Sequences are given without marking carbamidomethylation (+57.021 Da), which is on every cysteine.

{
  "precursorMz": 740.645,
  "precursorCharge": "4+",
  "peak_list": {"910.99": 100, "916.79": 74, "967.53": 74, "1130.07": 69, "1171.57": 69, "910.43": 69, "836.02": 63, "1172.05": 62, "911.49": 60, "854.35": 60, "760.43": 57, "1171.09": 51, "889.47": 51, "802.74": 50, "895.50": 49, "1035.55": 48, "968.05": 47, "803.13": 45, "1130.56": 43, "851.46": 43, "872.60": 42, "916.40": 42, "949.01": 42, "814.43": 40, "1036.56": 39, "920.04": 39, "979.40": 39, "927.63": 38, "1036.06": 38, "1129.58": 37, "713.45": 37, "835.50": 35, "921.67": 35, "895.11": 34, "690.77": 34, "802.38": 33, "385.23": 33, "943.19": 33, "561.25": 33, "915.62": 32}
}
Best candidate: VNGGQVM(+15.99)STHIIARPHENLEYVLPIR
Reliability: 90%
PTMs: oxidation on M7; Elemental formula: C130H211N39O38S; Calculated monoisotopic mass: 2958.5498 Da; Neutral mass: 2958.551 Da; Order not fixed by the main ion series: V1-N2, G3-V6, S8-T9, A13-N18, Y21-L23, P24-R26
Ion assignments: y3 385.23, y6 760.43, y20^3+ 802.74, y14^2+ 854.35, y7 889.47, y15^2+ 910.99, y24^3+ 916.40, y16^2+ 967.53, b18^2+ 979.40, y17^2+ 1035.55, y19^2+ 1130.07

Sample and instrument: Organism(s): Trichodesmium erythraeum IMS101. Digest: trypsin. Spectra were acquired on Orbitrap Fusion. Fragment tolerance: 0.5 m/z.